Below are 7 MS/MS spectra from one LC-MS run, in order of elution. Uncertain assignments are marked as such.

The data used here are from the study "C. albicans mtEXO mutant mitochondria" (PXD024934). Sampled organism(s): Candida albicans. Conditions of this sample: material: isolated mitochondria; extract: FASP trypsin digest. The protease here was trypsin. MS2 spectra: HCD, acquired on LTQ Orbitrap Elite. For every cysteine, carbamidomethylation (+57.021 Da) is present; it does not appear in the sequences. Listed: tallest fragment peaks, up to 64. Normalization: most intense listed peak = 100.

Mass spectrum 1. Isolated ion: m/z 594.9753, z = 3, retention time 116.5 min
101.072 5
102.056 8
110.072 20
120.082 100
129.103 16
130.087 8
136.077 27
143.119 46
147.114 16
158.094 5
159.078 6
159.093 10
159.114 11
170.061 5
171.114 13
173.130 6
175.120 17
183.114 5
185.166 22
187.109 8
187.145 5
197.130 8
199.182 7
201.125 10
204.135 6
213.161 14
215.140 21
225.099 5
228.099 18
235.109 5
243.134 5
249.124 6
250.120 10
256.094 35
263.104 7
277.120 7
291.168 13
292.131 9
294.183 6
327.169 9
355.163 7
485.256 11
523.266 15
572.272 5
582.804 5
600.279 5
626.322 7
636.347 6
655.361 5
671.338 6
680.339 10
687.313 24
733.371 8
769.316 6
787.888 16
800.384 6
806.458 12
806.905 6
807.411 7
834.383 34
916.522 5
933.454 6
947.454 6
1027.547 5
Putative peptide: GLFDVSHMLQHNISGK (0.99)
Bond coverage: 9 of 15
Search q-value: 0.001
From protein: Aminomethyltransferase (GCV1, A0A1D8PPW9)
Order not fixed by the main ion series: G1-L2, D4-V5, M8-Q10, H11-I13
Ion assignments:
101.072 5 immonium Q
102.056 8 ?
110.072 20 immonium H
120.082 100 immonium F
129.103 16 y1-H2O+
130.087 8 y1-NH3+
136.077 27 ?
143.119 46 a2+
147.114 16 y1+
158.094 5 ?
159.078 6 ?
159.093 10 ?
159.114 11 ?
170.061 5 ?
171.114 13 b2+
173.130 6 ?
175.120 17 ?
183.114 5 ?
185.166 22 ?
187.109 8 y2-NH3+
187.145 5 ?
197.130 8 ?
199.182 7 ?
201.125 10 ?
204.135 6 y2+
213.161 14 ?
215.140 21 ?
225.099 5 ?
228.099 18 ?
235.109 5 ?
243.134 5 ?
249.124 6 ?
250.120 10 ?
256.094 35 ?
263.104 7 ?
277.120 7 ?
291.168 13 y3+
292.131 9 ?
294.183 6 ?
327.169 9 ?
355.163 7 ?
485.256 11 ?
523.266 15 ?
572.272 5 ?
582.804 5 y10++
600.279 5 ?
626.322 7 y11++
636.347 6 ?
655.361 5 y6+
671.338 6 ?
680.339 10 ?
687.313 24 ?
733.371 8 y13++
769.316 6 ?
787.888 16 ?
800.384 6 ?
806.458 12 ?
806.905 6 y14++
807.411 7 y14++ iso1
834.383 34 ?
916.522 5 ?
933.454 6 ?
947.454 6 ?
1027.547 5 y9+

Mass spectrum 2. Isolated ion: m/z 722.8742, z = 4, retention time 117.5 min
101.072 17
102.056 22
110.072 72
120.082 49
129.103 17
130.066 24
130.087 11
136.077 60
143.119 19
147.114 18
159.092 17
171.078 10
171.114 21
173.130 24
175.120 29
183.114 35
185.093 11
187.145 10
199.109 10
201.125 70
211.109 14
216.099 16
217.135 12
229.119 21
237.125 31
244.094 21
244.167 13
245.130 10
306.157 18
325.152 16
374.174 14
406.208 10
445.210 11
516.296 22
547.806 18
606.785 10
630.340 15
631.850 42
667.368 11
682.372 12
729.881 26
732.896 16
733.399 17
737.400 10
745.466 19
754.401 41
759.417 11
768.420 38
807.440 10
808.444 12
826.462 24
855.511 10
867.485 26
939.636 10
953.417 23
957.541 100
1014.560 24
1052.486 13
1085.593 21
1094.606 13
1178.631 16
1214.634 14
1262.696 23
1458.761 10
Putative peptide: GTLEGHN(+0.98)GWVTSLATTPAHPDLLLSGSR (0.80) or something unlisted (0.20)
Ion assignments:
101.072 17 ?
102.056 22 immonium E
110.072 72 immonium H
120.082 49 ?
129.103 17 ?
130.066 24 ?
130.087 11 ?
136.077 60 ?
143.119 19 ?
147.114 18 ?
159.092 17 immonium W
171.078 10 ?
171.114 21 ?
173.130 24 ?
175.120 29 y1+
183.114 35 ?
185.093 11 ?
187.145 10 ?
199.109 10 ?
201.125 70 ?
211.109 14 ?
216.099 16 ?
217.135 12 ?
229.119 21 ?
237.125 31 ?
244.094 21 ?
244.167 13 a3+
245.130 10 y2-NH3+
306.157 18 int. PAH
325.152 16 ?
374.174 14 ?
406.208 10 y4+
445.210 11 ?
516.296 22 ?
547.806 18 y10++
606.785 10 ?
630.340 15 ?
631.850 42 y12++
667.368 11 ?
682.372 12 y13++
729.881 26 ?
732.896 16 y14++
733.399 17 y14++ iso1
737.400 10 ?
745.466 19 y7+
754.401 41 ?
759.417 11 y15-H2O++
768.420 38 y15++
807.440 10 ?
808.444 12 ?
826.462 24 ?
855.511 10 ?
867.485 26 ?
939.636 10 ?
953.417 23 b9+
957.541 100 y9+
1014.560 24 ?
1052.486 13 b10+
1085.593 21 ?
1094.606 13 y10+
1178.631 16 ?
1214.634 14 ?
1262.696 23 y12+
1458.761 10 ?

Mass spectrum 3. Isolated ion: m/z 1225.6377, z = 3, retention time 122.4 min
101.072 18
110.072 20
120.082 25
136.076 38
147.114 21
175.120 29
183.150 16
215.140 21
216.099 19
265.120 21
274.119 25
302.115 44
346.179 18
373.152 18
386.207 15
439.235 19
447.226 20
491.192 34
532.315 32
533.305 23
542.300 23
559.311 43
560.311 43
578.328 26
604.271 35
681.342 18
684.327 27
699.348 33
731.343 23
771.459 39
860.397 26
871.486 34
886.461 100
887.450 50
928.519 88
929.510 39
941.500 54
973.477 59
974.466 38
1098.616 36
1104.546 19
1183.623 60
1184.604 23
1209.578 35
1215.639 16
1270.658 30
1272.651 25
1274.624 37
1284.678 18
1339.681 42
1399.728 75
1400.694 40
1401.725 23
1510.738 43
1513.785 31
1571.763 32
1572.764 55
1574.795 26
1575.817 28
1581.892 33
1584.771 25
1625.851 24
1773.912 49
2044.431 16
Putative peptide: SYIAGQFTGSKGSDGKYTVTLIEGDGIGPEISQAVK picked at isotope +1 (0.90)
Bond coverage: 10 of 35
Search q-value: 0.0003
From protein: Isocitrate dehydrogenase [NAD] subunit 2, mitochondrial (IDH2, A0A1D8PGS5)
Order not fixed by the main ion series: S1-K16, Y17-V19, G24-D25, G26-I27, P29-I31, S32-V35
Ion assignments:
101.072 18 immonium Q
110.072 20 ?
120.082 25 immonium F
136.076 38 immonium Y
147.114 21 y1+
175.120 29 ?
183.150 16 ?
215.140 21 ?
216.099 19 ?
265.120 21 ?
274.119 25 ?
302.115 44 ?
346.179 18 b3-H2O+
373.152 18 ?
386.207 15 int. SQAV
439.235 19 ?
447.226 20 ?
491.192 34 ?
532.315 32 y5+
533.305 23 ?
542.300 23 ?
559.311 43 ?
560.311 43 ?
578.328 26 ?
604.271 35 ?
681.342 18 ?
684.327 27 ?
699.348 33 ?
731.343 23 ?
771.459 39 ?
860.397 26 ?
871.486 34 y8+
886.461 100 ?
887.450 50 ?
928.519 88 y9+
929.510 39 ?
941.500 54 ?
973.477 59 ?
974.466 38 b19++
1098.616 36 y11+
1104.546 19 ?
1183.623 60 ?
1184.604 23 ?
1209.578 35 ?
1215.639 16 ?
1270.658 30 y13+
1272.651 25 ?
1274.624 37 ?
1284.678 18 ?
1339.681 42 ?
1399.728 75 y14+
1400.694 40 ?
1401.725 23 ?
1510.738 43 ?
1513.785 31 ?
1571.763 32 b31++
1572.764 55 ?
1574.795 26 ?
1575.817 28 ?
1581.892 33 ?
1584.771 25 b16+
1625.851 24 y16+
1773.912 49 ?
2044.431 16 ?

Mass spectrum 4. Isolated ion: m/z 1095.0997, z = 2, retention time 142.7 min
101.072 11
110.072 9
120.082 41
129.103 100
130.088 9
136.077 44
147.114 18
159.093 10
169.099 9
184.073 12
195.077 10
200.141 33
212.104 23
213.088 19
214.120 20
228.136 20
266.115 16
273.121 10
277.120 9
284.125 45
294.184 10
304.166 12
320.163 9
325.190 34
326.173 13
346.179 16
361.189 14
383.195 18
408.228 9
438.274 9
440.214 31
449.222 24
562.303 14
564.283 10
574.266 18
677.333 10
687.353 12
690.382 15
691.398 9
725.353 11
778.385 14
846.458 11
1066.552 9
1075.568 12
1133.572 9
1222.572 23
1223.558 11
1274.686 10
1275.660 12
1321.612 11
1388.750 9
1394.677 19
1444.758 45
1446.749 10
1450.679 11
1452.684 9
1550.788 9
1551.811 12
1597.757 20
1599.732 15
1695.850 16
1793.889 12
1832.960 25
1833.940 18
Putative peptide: SLPNLLYLAQ(+0.98)GGTAVGTGLNTK (0.80) or something unlisted (0.20)
Ion assignments:
101.072 11 ?
110.072 9 ?
120.082 41 ?
129.103 100 y1-H2O+
130.088 9 y1-NH3+
136.077 44 immonium Y
147.114 18 y1+
159.093 10 ?
169.099 9 ?
184.073 12 ?
195.077 10 ?
200.141 33 ?
212.104 23 ?
213.088 19 ?
214.120 20 ?
228.136 20 ?
266.115 16 ?
273.121 10 ?
277.120 9 ?
284.125 45 ?
294.184 10 ?
304.166 12 ?
320.163 9 ?
325.190 34 ?
326.173 13 ?
346.179 16 ?
361.189 14 ?
383.195 18 ?
408.228 9 ?
438.274 9 ?
440.214 31 ?
449.222 24 ?
562.303 14 ?
564.283 10 ?
574.266 18 ?
677.333 10 ?
687.353 12 ?
690.382 15 y7+
691.398 9 ?
725.353 11 ?
778.385 14 ?
846.458 11 ?
1066.552 9 ?
1075.568 12 ?
1133.572 9 ?
1222.572 23 ?
1223.558 11 ?
1274.686 10 ?
1275.660 12 y14+
1321.612 11 ?
1388.750 9 y15+
1394.677 19 ?
1444.758 45 ?
1446.749 10 ?
1450.679 11 ?
1452.684 9 ?
1550.788 9 ?
1551.811 12 y16+
1597.757 20 ?
1599.732 15 ?
1695.850 16 ?
1793.889 12 ?
1832.960 25 ?
1833.940 18 ?

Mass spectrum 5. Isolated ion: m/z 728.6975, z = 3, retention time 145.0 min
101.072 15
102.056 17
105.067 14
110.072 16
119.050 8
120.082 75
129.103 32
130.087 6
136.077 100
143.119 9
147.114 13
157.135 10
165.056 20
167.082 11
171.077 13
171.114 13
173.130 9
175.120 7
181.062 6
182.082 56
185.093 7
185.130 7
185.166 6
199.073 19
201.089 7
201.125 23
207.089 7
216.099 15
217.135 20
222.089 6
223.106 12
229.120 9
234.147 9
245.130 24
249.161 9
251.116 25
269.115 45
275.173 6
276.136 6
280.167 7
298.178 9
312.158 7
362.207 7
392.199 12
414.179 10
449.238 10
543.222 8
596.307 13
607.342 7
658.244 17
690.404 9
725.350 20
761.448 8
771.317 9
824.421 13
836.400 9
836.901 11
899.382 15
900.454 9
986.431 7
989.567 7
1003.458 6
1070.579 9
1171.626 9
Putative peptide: SQEDAEKEYIDLATELISK picked at isotope +2 (0.85) or something unlisted (0.15)
Bond coverage: 6 of 18
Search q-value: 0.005
From protein: Long-chain fatty acid transporter (ACB1, A0A1D8PQN3)
Order not fixed by the main ion series: S1-Q2, E3-I10, D11-L12, T14-I17
Ion assignments:
101.072 15 immonium Q
102.056 17 immonium E
105.067 14 ?
110.072 16 ?
119.050 8 ?
120.082 75 ?
129.103 32 y1-H2O+
130.087 6 y1-NH3+
136.077 100 immonium Y
143.119 9 ?
147.114 13 y1+
157.135 10 ?
165.056 20 ?
167.082 11 ?
171.077 13 ?
171.114 13 ?
173.130 9 ?
175.120 7 ?
181.062 6 ?
182.082 56 ?
185.093 7 ?
185.130 7 ?
185.166 6 ?
199.073 19 b2-NH3+
201.089 7 ?
201.125 23 ?
207.089 7 ?
216.099 15 b2+
217.135 20 ?
222.089 6 ?
223.106 12 ?
229.120 9 ?
234.147 9 y2+
245.130 24 ?
249.161 9 ?
251.116 25 ?
269.115 45 ?
275.173 6 ?
276.136 6 ?
280.167 7 ?
298.178 9 ?
312.158 7 ?
362.207 7 ?
392.199 12 ?
414.179 10 ?
449.238 10 ?
543.222 8 ?
596.307 13 ?
607.342 7 ?
658.244 17 ?
690.404 9 y6+
725.350 20 ?
761.448 8 y7+
771.317 9 b7-NH3+
824.421 13 ?
836.400 9 ?
836.901 11 ?
899.382 15 b8-H2O+
900.454 9 ?
986.431 7 ?
989.567 7 y9+
1003.458 6 ?
1070.579 9 ?
1171.626 9 ?

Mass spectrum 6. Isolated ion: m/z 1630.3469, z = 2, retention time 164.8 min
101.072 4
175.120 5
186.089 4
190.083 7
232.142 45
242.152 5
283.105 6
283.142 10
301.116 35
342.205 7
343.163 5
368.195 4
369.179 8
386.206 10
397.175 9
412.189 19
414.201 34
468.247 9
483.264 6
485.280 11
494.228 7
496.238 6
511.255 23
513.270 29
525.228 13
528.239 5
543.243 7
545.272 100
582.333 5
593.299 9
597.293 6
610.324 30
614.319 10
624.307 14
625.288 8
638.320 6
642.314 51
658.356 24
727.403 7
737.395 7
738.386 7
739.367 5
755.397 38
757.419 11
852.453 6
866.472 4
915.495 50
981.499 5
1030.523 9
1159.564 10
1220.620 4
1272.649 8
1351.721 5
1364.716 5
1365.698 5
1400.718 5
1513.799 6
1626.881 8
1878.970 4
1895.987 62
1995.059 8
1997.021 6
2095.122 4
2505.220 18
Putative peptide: N(+0.98)GQLVEIPANEVVPGDILQLEDGTVIPTDGR (0.80) or NGQ(+0.98)LVEIPANEVVPGDILQLEDGTVIPTDGR (0.10)
Ion assignments (first sequence):
101.072 4 immonium Q
175.120 5 y1+
186.089 4 int. GQ
190.083 7 ?
232.142 45 y2+
242.152 5 int. QL
283.105 6 b3-H2O+
283.142 10 int. PAN
301.116 35 b3+
342.205 7 int. LVE
343.163 5 int. NEV
368.195 4 ?
369.179 8 int. VPGD
386.206 10 a4+
397.175 9 b4-NH3+
412.189 19 ?
414.201 34 b4+
468.247 9 ?
483.264 6 ?
485.280 11 ?
494.228 7 ?
496.238 6 b5-NH3+
511.255 23 int. PANEV
513.270 29 b5+
525.228 13 ?
528.239 5 y5-NH3+
543.243 7 ?
545.272 100 y5+
582.333 5 ?
593.299 9 ?
597.293 6 ?
610.324 30 int. PANEVV
614.319 10 a6+
624.307 14 b6-H2O+
625.288 8 b6-NH3+
638.320 6 ?
642.314 51 b6+
658.356 24 y6+
727.403 7 a7+
737.395 7 ?
738.386 7 ?
739.367 5 ?
755.397 38 b7+
757.419 11 y7+
852.453 6 b8+
866.472 4 ?
915.495 50 y9+
981.499 5 ?
1030.523 9 y10+
1159.564 10 y11+
1220.620 4 ?
1272.649 8 y12+
1351.721 5 ?
1364.716 5 b13+
1365.698 5 y26-NH3++
1400.718 5 y13+
1513.799 6 y14+
1626.881 8 y15+
1878.970 4 y18-NH3+
1895.987 62 y18+
1995.059 8 y19+
1997.021 6 ?
2095.122 4 ?
2505.220 18 ?

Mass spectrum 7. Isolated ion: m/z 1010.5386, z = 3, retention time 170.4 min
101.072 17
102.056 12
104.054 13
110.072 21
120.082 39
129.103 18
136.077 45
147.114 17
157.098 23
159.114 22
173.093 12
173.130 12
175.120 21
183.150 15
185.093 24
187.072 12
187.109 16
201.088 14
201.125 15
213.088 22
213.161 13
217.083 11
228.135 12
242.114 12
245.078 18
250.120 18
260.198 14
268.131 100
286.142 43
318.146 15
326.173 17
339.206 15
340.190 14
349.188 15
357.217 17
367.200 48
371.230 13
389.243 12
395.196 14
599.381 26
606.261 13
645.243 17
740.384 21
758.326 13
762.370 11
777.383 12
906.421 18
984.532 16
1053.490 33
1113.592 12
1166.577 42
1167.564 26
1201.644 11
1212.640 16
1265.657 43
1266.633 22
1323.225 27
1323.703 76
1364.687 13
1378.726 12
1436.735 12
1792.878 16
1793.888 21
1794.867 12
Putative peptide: SPTVPDLSLVDLPGYIQVEAADQPIELK and a sodium ion in place of a proton (+21.982 Da), position not fixed by the fragments (0.40) or something unlisted (0.60)
Ion assignments:
101.072 17 immonium Q
102.056 12 immonium E
104.054 13 ?
110.072 21 ?
120.082 39 ?
129.103 18 y1-H2O+
136.077 45 immonium Y
147.114 17 y1+
157.098 23 a2+
159.114 22 ?
173.093 12 int. EA-CO
173.130 12 int. TV-CO
175.120 21 ?
183.150 15 ?
185.093 24 b2+
187.072 12 int. AD
187.109 16 ?
201.088 14 int. EA
201.125 15 int. TV
213.088 22 int. PD
213.161 13 int. LV
217.083 11 ?
228.135 12 int. QV
242.114 12 ?
245.078 18 ?
250.120 18 ?
260.198 14 y2+
268.131 100 b3-H2O+
286.142 43 b3+
318.146 15 int. PGY
326.173 17 int. PDL
339.206 15 int. QPI
340.190 14 int. PIE
349.188 15 ?
357.217 17 ?
367.200 48 b4-H2O+
371.230 13 y3-H2O+
389.243 12 y3+
395.196 14 ?
599.381 26 y5+
606.261 13 ?
645.243 17 ?
740.384 21 ?
758.326 13 ?
762.370 11 ?
777.383 12 ?
906.421 18 ?
984.532 16 y9+
1053.490 33 ?
1113.592 12 y10+
1166.577 42 ?
1167.564 26 ?
1201.644 11 ?
1212.640 16 ?
1265.657 43 y23-H2O++
1266.633 22 ?
1323.225 27 ?
1323.703 76 y12-NH3+
1364.687 13 ?
1378.726 12 ?
1436.735 12 ?
1792.878 16 ?
1793.888 21 ?
1794.867 12 ?